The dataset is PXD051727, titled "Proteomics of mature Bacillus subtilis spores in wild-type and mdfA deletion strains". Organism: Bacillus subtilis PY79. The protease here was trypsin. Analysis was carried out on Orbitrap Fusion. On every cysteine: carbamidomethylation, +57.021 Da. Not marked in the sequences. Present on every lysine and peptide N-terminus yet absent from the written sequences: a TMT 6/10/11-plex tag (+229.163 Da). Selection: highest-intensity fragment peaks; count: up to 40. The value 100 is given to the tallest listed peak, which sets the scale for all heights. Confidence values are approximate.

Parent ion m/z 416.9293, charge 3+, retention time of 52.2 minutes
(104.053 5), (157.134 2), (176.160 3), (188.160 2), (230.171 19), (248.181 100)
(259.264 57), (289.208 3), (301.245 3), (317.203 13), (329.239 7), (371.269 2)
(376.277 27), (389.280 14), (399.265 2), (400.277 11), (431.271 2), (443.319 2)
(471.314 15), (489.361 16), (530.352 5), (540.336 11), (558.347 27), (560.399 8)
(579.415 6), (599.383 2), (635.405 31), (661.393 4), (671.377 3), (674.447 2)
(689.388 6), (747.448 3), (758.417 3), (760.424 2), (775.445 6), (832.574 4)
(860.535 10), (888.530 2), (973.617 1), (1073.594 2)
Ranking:
1. VAASMALK, confident, 99%
Modifications: only the fixed ones
Monoisotopic mass: 1247.7677 Da
Precursor mass error: -1.3 ppm
Matched intensity: 39%
Protein's organism: Bacillus subtilis
Neutral mass: 1247.766 Da
Order not fixed by the main ion series: none
Fragment annotation: immonium M (104.05); cleaved tag (230.17); a1 (301.25); b1 (329.24); y1 (376.28); b2 (400.28); a3 (443.32); b3 (471.31); y2 (489.36); a4 (530.35); b4-H2O (540.34); b4 (558.35); y3 (560.40); a5 (661.39); b5-H2O (671.38); b5 (689.39); b6 (760.42)